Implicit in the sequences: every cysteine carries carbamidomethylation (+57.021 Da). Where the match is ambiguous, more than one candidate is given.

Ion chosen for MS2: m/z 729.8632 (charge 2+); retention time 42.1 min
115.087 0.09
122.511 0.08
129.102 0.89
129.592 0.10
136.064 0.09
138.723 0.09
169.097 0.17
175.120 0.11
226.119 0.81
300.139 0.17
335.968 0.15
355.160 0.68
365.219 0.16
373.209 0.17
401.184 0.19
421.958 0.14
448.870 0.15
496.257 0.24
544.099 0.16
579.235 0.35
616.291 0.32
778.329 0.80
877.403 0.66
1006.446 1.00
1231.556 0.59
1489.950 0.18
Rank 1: KVPQEVAQ(deam)GWCR [high, 90%]
PTMs: deamidation on Q8; Molecular formula: C63H99N19O19S; Matched intensity: 54%; Protein: Ras-related protein Rab-7b (RAB7B, Q96AH8); Protein positions: 132-143; Species: Homo sapiens; Measured neutral mass: 1457.712 Da; Residues whose order the peaks leave open: K1-V2, P3-Q4, A7-C11
Marked peaks: y1 (175.120) | y6 (778.329) | y7 (877.403) | y8 (1006.446) | y10 (1231.556) | int PQ (226.119) | int PQE (355.160)

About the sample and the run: This one is from Homo sapiens. The digesting enzyme was trypsin. Precursors were fragmented using HCD.